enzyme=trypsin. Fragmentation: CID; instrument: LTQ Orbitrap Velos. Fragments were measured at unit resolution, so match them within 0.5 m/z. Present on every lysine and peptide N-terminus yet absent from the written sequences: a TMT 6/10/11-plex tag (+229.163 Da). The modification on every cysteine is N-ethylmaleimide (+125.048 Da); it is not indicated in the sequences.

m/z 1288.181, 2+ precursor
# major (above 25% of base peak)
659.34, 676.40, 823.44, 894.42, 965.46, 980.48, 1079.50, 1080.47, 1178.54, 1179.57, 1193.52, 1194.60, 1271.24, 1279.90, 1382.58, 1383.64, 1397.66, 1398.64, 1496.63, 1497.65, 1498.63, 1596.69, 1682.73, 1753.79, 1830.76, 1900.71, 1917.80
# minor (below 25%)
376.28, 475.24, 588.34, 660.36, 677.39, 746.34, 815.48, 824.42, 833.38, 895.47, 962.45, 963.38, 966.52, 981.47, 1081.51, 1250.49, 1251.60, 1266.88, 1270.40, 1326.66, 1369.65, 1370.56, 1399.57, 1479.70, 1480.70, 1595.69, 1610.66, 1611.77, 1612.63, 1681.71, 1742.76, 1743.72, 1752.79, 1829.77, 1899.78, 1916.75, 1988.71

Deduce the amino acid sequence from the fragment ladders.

With m/z 1288.181 and charge 2+, the precursor has a neutral mass of 2574.347 Da.

In the y series, reading runs from the C-terminus and begins at water plus a proton (19.018):
y1 376.28: +357.26 = K(+229.16)
y ion 676.40: +300.12 = a gap (could be H + Y, or N + W, in either order)
y ion 823.44: +147.04 = F
y ion 894.42: +70.98 = A
y ion 965.46: +71.04 = A
y ion 1178.54: +213.08 = a gap (could be G + R, or N + V, in either order)
y ion 1382.58: +204.04 = a gap (could be F + G, or G + M(+15.99), in either order)
y ion 1496.63: +114.05 = N
y ion 1595.69: +99.06 = V
y ion 1742.76: +147.07 = F
y ion 1829.77: +87.01 = S
Difference between MH+ and the last y ion: 745.58 = an unresolved gap

b series, N-terminal residue first, counted from a proton (1.007):
b2 475.24: +474.23 = a gap (could be M + N, after taking off the terminal +229.16, in either order)
b3 588.34: +113.10 = L/I
b4 659.34: +71.00 = A
b5 746.34: +87.00 = S
b6 833.38: +87.04 = S
b7 980.48: +147.10 = F
b9 1193.52: +213.04 = a gap (could be G + R, or N + V, in either order)
b10 1250.49: +56.97 = G
b11 1397.66: +147.17 = F
b13 1610.66: +213.00 = a gap (could be G + R, or N + V, in either order)
b14 1681.71: +71.05 = A
b15 1752.79: +71.08 = A

These steps get as far as {474.23}LASSFVNGF{213.00}AAF{300.12}K, leaving the gaps open. L is written for L/I.

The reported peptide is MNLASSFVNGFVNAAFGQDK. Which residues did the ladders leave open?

474.23 = [TMT6plex]-MN (calculated 474.246)
213.00 = VN (calculated 213.111)
300.12 = GQD (calculated 300.107)
Total: 2574.331 Da calculated, 2574.347 Da from the precursor.

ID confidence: 99%
Matched peaks: 376.28 [y1], 676.40 [y4], 823.44 [y5], 894.42 [y6], 965.46 [y7], 1178.54 [y9], 1382.58 [y11], 1496.63 [y12], 1595.69 [y13], 1742.76 [y14], 1829.77 [y15], 475.24 [b2], 588.34 [b3], 659.34 [b4], 746.34 [b5], 833.38 [b6], 980.48 [b7], 1193.52 [b9], 1250.49 [b10], 1397.66 [b11], 1610.66 [b13], 1681.71 [b14], 1752.79 [b15], 815.48 [b6-H2O], 962.45 [b7-H2O], 963.38 [b7-NH3], 1369.65 [a11], 1079.50 [y8 or b8], 1479.70 [b12-NH3 or y12-NH3], 1899.78 [b16 or y16-NH3], 660.36 [b4 iso1], 677.39 [y4 iso1], 824.42 [y5 iso1], 895.47 [y6 iso1], 966.52 [y7 iso1], 981.47 [b7 iso1], 1251.60 [b10 iso1]